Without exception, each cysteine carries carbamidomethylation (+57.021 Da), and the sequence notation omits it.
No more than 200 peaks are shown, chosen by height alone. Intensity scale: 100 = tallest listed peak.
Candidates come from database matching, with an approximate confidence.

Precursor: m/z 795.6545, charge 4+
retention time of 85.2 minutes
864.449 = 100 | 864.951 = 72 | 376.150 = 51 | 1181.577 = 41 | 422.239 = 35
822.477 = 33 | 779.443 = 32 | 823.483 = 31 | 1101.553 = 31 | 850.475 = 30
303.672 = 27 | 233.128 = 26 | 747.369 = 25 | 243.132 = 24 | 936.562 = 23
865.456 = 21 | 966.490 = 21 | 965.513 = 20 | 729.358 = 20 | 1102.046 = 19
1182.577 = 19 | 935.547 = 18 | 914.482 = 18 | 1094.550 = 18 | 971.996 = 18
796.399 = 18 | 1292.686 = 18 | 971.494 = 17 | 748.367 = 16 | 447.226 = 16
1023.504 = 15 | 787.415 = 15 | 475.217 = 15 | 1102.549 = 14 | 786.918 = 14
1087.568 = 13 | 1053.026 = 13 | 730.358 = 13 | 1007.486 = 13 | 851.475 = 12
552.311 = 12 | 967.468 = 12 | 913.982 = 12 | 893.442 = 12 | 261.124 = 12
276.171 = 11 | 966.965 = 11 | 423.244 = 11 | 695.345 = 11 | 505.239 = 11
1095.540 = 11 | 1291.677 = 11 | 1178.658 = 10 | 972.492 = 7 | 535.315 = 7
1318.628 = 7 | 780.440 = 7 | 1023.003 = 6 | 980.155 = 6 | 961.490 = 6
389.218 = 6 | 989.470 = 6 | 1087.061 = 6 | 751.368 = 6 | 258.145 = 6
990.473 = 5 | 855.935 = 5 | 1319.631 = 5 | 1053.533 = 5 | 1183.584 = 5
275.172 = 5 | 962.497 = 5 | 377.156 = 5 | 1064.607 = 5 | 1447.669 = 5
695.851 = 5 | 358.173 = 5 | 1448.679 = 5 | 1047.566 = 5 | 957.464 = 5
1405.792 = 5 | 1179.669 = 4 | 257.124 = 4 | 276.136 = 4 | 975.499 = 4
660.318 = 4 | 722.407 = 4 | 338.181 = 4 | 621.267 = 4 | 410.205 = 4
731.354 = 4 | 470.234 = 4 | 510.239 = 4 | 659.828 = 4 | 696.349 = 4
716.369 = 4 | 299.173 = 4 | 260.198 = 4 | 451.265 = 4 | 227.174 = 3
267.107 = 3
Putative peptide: EIFKNDPYKLELIEEHSEDAGGLTIYR
Conf.: 99%
Not ruled out: none close
Mods: none
Calculated monoisotopic mass: 3178.5823 Da
Error: +2.1 ppm
Explained intensity: 37%
Backbone bonds with an ion: 16 of 26
Protein: Threonine--tRNA ligase (thrS, Q8DT12)
Protein's organism: Streptococcus mutans
Observed mass: 3178.589 Da
Residues whose order the peaks leave open: E1-I2, F3-D6, P7-Y8, E11-E14, G22-L23, Y26-R27
Assignments: 338.181 (y2), 451.265 (y3), 552.311 (y4), 722.407 (y6), 779.443 (y7), 850.475 (y8), 965.513 (y9), 1094.550 (y10), 1181.577 (y11), 1318.628 (y12), 659.828 (y12++), 1447.669 (y13), 966.490 (y17++), 1023.003 (y18++), 1087.061 (y19++), 243.132 (b2), 747.369 (b6), 1007.486 (b8), 893.442 (y16-NH3++), 957.464 (y17-H2O++), 729.358 (b6-H2O), 989.470 (b8-H2O), 299.173 (int(AGGL)), 358.173 (int(KND)), 376.150 (int(DPY)), 389.218 (int(PYK)), 505.239 (int(FKND)), 377.156 (int(DPY) isotope), 730.358 (b6-H2O isotope), 748.367 (b6 isotope), 780.440 (y7 isotope), 851.475 (y8 isotope), 990.473 (b8-H2O isotope), 1023.504 (y18++ isotope), 1087.568 (y19++ isotope), 1182.577 (y11 isotope), 1183.584 (y11 2nd isotope), 1319.631 (y12 isotope), 1448.679 (y13 isotope)

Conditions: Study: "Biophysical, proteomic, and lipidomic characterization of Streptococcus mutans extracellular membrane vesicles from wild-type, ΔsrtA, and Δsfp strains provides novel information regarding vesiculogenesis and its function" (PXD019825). The sample is from Streptococcus mutans serotype C. Conditions of this sample: material: cytoplasmic membrane; medium: Terleckyj defined medium; genotype: wild type. Proteolysis was carried out with trypsin. The measurements were made on Q Exactive HF.